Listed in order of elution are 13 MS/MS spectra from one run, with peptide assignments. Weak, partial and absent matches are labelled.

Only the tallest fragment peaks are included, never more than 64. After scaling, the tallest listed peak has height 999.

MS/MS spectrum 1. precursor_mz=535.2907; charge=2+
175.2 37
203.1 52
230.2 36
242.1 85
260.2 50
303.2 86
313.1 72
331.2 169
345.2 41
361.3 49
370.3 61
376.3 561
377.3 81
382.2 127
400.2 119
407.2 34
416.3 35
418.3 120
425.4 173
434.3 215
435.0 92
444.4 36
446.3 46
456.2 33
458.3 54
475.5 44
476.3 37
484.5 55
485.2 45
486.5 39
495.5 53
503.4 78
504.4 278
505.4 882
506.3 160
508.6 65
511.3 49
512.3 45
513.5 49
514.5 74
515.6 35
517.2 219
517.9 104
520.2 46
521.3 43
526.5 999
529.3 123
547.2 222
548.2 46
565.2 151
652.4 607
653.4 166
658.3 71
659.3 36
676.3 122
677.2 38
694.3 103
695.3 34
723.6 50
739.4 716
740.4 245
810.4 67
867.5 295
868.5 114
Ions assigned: y_1 +K(tmt) 376.3, y_2 +E 505.4, y_3 +F 652.4, y_4 +S 739.4, y_4^2 370.3, y_5 +A 810.4, y_6 +G 867.5, y_6^2 434.3, b_2 +TT 203.1, b_3 +G 260.2, b_4 +A 331.2, b_5 +S 418.3, b_6 +F 565.2, b_7 +E 694.3, y_6-H2O^2 425.4, b_3-H2O 242.1, b_4-H2O 313.1, b_5-H2O 400.2, b_6-H2O 547.2, b_7-H2O 676.3, a_2 175.2, a_4 303.2, prec-H2O^2 526.5, y_1 iso1 377.3, y_2 iso1 506.3, b_6-H2O iso1 548.2, y_3 iso1 653.4, b_7-H2O iso1 677.2, b_7 iso1 695.3, y_4 iso1 740.4, y_6 iso1 868.5
Plausible peptides:
#1 TTGASFEK(tmt) - 0.99

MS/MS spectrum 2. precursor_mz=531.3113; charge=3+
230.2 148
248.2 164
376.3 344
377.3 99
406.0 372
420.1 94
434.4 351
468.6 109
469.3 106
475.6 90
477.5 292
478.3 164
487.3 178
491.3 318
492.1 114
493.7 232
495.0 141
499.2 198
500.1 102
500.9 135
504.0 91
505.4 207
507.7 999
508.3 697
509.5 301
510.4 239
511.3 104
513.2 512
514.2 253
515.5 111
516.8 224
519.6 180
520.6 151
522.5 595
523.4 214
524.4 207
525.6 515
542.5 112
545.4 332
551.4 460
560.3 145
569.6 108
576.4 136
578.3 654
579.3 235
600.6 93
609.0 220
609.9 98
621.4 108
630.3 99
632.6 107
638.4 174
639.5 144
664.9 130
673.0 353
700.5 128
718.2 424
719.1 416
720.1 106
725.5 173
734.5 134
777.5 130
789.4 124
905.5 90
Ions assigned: y_1 +K(tmt) 376.3, y_2 +D 491.3, y_3 +S 578.3, y_4 +F 725.5, y_8^2 477.5, y_9^2 +A 513.2, y_10^2 +I 569.6, b_7^2 406.0, b_8^2 +G 434.4, b_9^2 +F 507.7, b_10^2 +S 551.4, b_4-H2O 621.4, y_3-H2O or y_10-H2O^2 560.3, b_11^2 or y_11-H2O^2 609.0, prec-H2O^3 525.6, y_3 iso1 579.3
Plausible peptides:
#1 K(tmt)PIAGGGGFSDK(tmt) - 0.85
#2 (tmt)-KPIAGGGGFSDK(tmt) - 0.05

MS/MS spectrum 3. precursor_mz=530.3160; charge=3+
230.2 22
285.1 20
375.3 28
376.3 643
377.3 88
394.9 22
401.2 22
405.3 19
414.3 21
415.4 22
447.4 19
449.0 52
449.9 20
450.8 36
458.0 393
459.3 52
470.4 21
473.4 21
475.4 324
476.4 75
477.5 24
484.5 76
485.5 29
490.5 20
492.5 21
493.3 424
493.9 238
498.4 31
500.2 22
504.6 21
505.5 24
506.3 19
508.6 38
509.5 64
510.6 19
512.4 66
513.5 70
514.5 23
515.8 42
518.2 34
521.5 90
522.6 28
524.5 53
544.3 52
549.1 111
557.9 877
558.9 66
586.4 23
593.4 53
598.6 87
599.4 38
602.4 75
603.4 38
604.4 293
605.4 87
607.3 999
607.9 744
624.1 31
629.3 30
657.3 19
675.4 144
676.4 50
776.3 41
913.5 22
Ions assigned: y_1 +K(tmt) 376.3, y_2 +V 475.4, y_3 +E 604.4, y_4 +A 675.4, y_5^2 +L 394.9, y_6^2 +E 459.3, b_2 +K(tmt)G 415.4, b_3 +E 544.3, b_5^2 +QE 401.2, b_6^2 +L 458.0, b_7^2 +A 493.3, b_8^2 +E 557.9, b_9^2 +V 607.3, y_3-H2O 586.4, b_8-H2O^2 549.1, b_9-H2O^2 598.6, y_1 iso1 377.3, y_2 iso1 476.4, y_3 iso1 605.4, y_4 iso1 676.4
Plausible peptides:
#1 K(tmt)GEQELAEVK(tmt) - 0.90
#2 (tmt)-KGEQELAEVK(tmt) - 0.05

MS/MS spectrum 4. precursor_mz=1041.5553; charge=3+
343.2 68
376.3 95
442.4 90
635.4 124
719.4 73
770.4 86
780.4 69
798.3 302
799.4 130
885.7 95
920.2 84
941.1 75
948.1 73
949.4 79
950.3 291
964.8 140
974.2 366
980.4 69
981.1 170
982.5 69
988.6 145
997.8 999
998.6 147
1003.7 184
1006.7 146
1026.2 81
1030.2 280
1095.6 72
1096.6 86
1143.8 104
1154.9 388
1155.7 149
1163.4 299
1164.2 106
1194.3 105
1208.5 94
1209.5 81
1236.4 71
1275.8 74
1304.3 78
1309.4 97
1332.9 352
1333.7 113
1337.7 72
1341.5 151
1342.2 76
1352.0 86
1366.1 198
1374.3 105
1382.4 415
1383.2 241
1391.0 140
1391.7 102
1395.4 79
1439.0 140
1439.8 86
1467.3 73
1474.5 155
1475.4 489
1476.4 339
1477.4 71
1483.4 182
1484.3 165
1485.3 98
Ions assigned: no assignments
Plausible peptides: unknown

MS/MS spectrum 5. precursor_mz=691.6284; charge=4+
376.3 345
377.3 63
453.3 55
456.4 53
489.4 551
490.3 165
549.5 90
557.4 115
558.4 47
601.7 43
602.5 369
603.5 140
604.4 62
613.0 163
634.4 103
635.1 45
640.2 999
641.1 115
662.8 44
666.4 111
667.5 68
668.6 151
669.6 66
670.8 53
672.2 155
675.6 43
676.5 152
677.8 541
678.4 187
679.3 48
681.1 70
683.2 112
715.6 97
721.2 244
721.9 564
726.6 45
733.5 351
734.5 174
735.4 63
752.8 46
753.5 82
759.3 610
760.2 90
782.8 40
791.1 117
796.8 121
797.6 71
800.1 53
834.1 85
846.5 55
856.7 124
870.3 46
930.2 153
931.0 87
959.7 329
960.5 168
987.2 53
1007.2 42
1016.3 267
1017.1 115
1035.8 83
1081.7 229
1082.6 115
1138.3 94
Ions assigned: y_1 +K(tmt) 376.3, y_2 +I 489.4, y_3 +L 602.5, y_4 +M 733.5, y_5 +I 846.5, y_7^2 +ND(na) 549.5, y_13^2 856.7, y_14^2 +F 930.2, y_15^2 +N 987.2, y_16^2 +P 1035.8, b_2 +(tmt)-II 456.4, b_3 +T 557.4, b_6^2 +HPN 453.3, b_13^2 834.1, b_15^2 +ND(na) 959.7, b_16^2 +I 1016.3, b_17^2 +M 1081.7, b_18^2 +L 1138.3, y_4-H2O 715.6, b_4-H2O 676.5, a_4 666.4, y_1 iso1 377.3, y_2 iso1 490.3, b_3 iso1 558.4, y_3 iso1 603.5, y_4 iso1 734.5
Plausible peptides:
#1 (tmt)-IITHPNFNGNTLDNDIMLIK(tmt) with a sodium ion in place of a proton (+21.982 Da); the site is not settled - 0.90

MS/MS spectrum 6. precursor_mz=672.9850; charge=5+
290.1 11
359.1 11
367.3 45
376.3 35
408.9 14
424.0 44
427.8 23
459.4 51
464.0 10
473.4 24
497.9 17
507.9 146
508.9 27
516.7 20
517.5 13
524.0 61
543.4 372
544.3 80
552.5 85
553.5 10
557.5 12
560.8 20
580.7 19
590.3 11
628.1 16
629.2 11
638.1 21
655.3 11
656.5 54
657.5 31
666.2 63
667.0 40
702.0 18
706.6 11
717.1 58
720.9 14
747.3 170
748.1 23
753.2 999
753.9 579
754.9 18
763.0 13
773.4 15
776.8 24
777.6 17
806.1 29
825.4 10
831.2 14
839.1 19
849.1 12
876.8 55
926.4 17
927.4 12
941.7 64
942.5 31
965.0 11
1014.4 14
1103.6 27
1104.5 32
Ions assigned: y_1 +K(tmt) 376.3, y_2^2 +K(tmt) 367.3, y_3^2 +L 424.0, y_4^2 +A 459.4, y_5^2 +E 524.0, y_7^2 +DL 638.1, y_9^2 +TG 717.1, y_17^3 753.2, b_4 656.5, b_8 1103.6, b_8^2 552.5, y_17-H2O^3 747.3, b_7-H2O^2 507.9
Plausible peptides:
#1 (tmt)-LTLVC(cam)ESAPGPITMDLTGDLEALK(tmt)K(tmt) via the M+1 peak - 0.99

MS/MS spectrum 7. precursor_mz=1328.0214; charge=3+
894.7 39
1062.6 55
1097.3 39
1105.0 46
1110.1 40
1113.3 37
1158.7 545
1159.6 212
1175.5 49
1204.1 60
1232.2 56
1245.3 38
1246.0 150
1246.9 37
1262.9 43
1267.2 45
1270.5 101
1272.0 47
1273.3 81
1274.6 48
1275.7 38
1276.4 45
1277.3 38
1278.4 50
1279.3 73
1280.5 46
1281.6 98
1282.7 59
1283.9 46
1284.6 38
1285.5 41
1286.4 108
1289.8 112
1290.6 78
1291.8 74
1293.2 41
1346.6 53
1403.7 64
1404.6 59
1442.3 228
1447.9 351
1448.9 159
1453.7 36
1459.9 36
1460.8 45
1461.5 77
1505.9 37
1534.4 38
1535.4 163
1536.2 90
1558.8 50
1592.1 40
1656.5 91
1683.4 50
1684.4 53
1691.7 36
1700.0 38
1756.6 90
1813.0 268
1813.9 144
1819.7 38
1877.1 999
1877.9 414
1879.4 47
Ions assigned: y_9 1453.7, y_15^2 1110.1, y_20^2 1403.7, b_5 1062.6, y_23-H2O^2 1535.4, b_6-NH3 1158.7
Plausible peptides:
#1 (tmt)-C(cam)FK(tmt)PALPYLDVDMMDIC(cam)K(tmt)ENGAYDAK(tmt) via the M+1 peak - 0.55
#2 none of these - 0.45

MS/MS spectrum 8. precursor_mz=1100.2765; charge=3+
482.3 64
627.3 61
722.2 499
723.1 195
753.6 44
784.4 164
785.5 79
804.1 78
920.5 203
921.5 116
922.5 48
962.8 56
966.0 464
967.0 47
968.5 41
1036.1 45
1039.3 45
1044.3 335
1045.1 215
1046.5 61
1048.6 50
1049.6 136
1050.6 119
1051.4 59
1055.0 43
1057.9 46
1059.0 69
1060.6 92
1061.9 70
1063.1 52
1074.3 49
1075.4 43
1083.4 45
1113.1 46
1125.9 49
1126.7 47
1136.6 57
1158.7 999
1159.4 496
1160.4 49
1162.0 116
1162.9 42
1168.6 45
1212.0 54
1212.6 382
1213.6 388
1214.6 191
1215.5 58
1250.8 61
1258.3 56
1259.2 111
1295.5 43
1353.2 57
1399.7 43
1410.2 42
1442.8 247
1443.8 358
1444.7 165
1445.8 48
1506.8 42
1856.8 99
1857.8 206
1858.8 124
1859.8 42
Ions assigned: y_4 482.3, y_8 920.5, y_9 +Q 1048.6, y_13 1442.8, y_13^2 722.2, y_19^2 1044.3, y_23^2 1258.3, y_25^2 +PW 1399.7, b_5 784.4, b_8 +PPA 1049.6, b_9 +Y 1212.6, b_16-H2O^2 968.5, b_5 iso1 785.5, y_8 iso1 921.5
Plausible peptides:
#1 (tmt)-TVAPWPPAYPPVTSYPPLSQPDLLPIPR - 0.90

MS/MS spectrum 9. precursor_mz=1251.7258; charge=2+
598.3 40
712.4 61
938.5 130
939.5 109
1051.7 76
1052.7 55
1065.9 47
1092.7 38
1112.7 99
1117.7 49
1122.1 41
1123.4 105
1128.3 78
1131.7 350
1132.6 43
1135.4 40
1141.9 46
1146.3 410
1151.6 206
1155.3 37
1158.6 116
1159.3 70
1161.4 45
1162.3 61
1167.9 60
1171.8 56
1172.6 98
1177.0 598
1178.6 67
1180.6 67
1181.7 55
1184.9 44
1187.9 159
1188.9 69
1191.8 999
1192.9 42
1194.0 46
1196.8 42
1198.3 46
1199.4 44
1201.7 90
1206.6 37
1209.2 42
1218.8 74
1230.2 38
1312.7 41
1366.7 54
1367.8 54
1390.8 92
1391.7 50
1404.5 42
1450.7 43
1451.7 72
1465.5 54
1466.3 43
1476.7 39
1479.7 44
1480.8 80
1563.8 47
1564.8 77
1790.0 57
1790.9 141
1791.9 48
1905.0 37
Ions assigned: y_9 938.5, y_10 +L 1051.7, y_11 +E 1180.6, y_13 +SV 1366.7, y_14 +L 1479.7, y_18 1790.0, b_4 598.3, b_5 +N 712.4, b_10 1135.4, b_13 +SVE 1450.7, b_14 +L 1563.8, b_10-H2O 1117.7, y_10 iso1 1052.7, y_11 iso1 1181.7, y_13 iso1 1367.8
Plausible peptides:
#1 (tmt)-AAPENPGGVLSVELPGLLAQLAR via the M+1 peak - 0.75
#2 none of these - 0.25

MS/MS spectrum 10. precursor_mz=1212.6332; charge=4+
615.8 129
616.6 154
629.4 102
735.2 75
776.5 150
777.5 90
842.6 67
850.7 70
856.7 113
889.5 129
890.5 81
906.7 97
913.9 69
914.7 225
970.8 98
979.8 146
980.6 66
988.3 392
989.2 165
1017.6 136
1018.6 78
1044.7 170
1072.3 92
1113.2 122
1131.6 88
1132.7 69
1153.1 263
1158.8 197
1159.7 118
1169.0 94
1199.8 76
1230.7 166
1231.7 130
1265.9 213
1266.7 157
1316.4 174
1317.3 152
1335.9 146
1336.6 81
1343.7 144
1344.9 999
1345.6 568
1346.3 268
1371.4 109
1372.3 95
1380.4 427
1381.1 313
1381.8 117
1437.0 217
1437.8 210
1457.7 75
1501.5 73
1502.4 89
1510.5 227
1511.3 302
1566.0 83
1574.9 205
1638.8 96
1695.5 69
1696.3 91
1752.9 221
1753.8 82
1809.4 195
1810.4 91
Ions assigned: y_12^2 735.2, y_14^2 +EN 856.7, y_15^2 +D 913.9, y_19^2 1158.8, y_21^2 +VD 1265.9, y_22^2 +T 1316.4, y_23^2 +G 1344.9, y_24^2 +A 1380.4, y_25^2 +L 1437.0, y_26^2 +F 1510.5, y_27^2 +Q(deam) 1574.9, y_28^2 +Q 1638.8, y_29^2 +N 1696.3, y_30^2 +N 1752.9, y_30^3 1169.0, y_31^2 +L 1809.4, b_4 629.4, b_5 +F 776.5, b_6 +L 889.5, b_7 +Q 1017.6, b_8 +N 1131.6, b_9 +V 1230.7, b_10 +L 1343.7, b_11 +N 1457.7, b_13^2 +NQ 850.7, b_23^2 1381.1, b_25^2 +FI 1511.3, y_26-H2O^2 1501.5, y_27-H2O^2 or y_13-NH3 1566.0, b_5 iso1 777.5, b_6 iso1 890.5, b_7 iso1 1018.6, b_8 iso1 1132.7, b_9 iso1 1231.7
Plausible peptides:
#1 (tmt)-TNIAFLQNVLNNQQ(deam)FLAGTVDTQFIDENPELFQLRPAQNR - 0.45
#2 (tmt)-TNIAFLQNVLNNQ(deam)QFLAGTVDTQFIDENPELFQLRPAQNR - 0.15
#3 (tmt)-TNIAFLQNVLNN(deam)QQFLAGTVDTQFIDENPELFQLRPAQNR - 0.05
#4 (tmt)-TNIAFLQNVLNNQQFLAGTVDTQ(deam)FIDENPELFQLRPAQNR - 0.05
#5 none of these - 0.30

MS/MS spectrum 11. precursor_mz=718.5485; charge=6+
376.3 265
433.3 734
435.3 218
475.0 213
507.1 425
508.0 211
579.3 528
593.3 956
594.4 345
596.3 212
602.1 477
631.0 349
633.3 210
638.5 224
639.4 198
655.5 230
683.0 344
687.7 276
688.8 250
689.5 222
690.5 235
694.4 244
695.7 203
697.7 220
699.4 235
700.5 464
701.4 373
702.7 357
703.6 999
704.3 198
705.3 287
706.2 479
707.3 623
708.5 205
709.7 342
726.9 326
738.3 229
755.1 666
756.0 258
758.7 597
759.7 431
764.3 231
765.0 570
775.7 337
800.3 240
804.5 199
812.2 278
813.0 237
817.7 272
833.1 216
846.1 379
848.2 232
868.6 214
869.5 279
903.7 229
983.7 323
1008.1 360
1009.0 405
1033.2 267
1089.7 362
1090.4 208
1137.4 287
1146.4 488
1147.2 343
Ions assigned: y_1 +K(tmt) 376.3, y_2 +G 433.3, y_3 +C(cam) 593.3, y_4 +L 706.2, y_5 +Y 869.5, y_5^2 435.3, y_11^2 755.1, y_15^2 1008.1, b_4 738.3, b_6^2 +PL 475.0, b_10^2 703.6, b_12^2 +LD 817.7, b_16^2 983.7, b_17^2 +V 1033.2, b_18^2 +L 1089.7, b_19^2 +L 1146.4, y_4-NH3 689.5, b_19-H2O^2 1137.4, y_3 iso1 594.4
Plausible peptides:
#1 (tmt)-HLEEPLSLQELDTSSGVLLPFFDPDTNIVYLC(cam)GK(tmt) via the M+1 peak - 0.98

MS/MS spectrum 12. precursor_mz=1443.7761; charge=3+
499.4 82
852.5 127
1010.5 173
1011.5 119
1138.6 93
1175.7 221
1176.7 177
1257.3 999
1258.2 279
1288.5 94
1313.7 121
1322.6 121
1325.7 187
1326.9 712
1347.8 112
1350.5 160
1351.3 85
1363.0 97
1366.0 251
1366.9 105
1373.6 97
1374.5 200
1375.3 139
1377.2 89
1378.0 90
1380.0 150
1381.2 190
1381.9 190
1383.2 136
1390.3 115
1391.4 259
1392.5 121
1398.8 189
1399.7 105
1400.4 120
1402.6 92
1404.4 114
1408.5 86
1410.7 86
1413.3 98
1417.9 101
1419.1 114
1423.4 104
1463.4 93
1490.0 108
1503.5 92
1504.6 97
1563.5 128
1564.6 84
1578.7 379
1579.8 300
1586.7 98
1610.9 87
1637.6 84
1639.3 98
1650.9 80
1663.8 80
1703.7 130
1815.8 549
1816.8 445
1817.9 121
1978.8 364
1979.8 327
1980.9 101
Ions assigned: y_5 499.4, y_10 1010.5, y_11 +Q 1138.6, y_15 1578.7, y_22^2 1175.7, y_23^2 +Y 1257.3, y_24^2 +I 1313.7, y_29^2 1563.5, b_16 1978.8, y_30-H2O^2 1610.9, b_27-H2O^2 1586.7, b_28-H2O^2 1650.9, b_15 or b_31^2 1815.8, y_10 iso1 1011.5, y_15 iso1 1579.8, b_16 iso1 1979.8
Plausible peptides:
#1 (tmt)-AWQTATTTLNASNLIYPIFVTDVPDDIQPITSLPGVAR via the M+1 peak - 0.30
#2 (tmt)-AWQTATTTLN(deam)ASNLIYPIFVTDVPDDIQPITSLPGVAR - 0.15
#3 (tmt)-AWQTATTTLNASN(deam)LIYPIFVTDVPDDIQPITSLPGVAR - 0.10
#4 none of these - 0.45

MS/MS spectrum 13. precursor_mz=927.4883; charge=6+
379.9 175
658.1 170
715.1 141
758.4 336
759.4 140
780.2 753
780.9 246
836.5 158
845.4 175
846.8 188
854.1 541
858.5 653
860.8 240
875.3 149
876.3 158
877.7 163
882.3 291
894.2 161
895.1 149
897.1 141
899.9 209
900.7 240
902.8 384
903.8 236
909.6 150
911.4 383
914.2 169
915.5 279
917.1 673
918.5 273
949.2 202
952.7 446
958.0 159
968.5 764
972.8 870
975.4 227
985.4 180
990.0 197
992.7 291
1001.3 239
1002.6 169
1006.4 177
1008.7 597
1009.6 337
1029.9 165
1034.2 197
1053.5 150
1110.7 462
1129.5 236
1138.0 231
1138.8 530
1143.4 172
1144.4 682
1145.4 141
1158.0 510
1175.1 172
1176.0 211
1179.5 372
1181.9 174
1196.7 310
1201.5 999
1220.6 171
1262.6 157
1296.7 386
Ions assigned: y_6 918.5, y_8 +PE 1144.4, y_10^2 +GL 658.1, y_15^2 915.5, y_20^2 1175.1, y_22^2 +PF 1296.7, b_11^2 914.2, b_5-NH3 882.3, y_8 iso1 1145.4
Plausible peptides:
#1 (tmt)-EHEC(cam)NIDEVK(tmt)NVYFK(tmt)NFIPFM(ox)NSLGLVTSN(deam)GLPEVENLSK(tmt) via the M+1 peak - 0.15
#2 (tmt)-EHEC(cam)NIDEVK(tmt)NVYFK(tmt)NFIPFM(ox)N(deam)SLGLVTSNGLPEVENLSK(tmt) via the M+1 peak - 0.05
#3 (tmt)-ESSPSDDSIISPLSEDSQAEAEGVFVSPNK(tmt)PRTTEDLFAVIHRSK(tmt) - 0.05
#4 none of these - 0.75

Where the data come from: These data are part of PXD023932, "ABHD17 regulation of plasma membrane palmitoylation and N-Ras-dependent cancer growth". Sample origin: Homo sapiens. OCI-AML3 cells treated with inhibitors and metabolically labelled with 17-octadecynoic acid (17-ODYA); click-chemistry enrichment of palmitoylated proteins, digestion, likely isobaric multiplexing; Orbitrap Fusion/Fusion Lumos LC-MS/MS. Recorded for this sample: strain: OCI-AML3; material: cells. For digestion, trypsin was used. Fragmentation by CID. Fragments were measured at unit resolution, so match them within 0.5 m/z.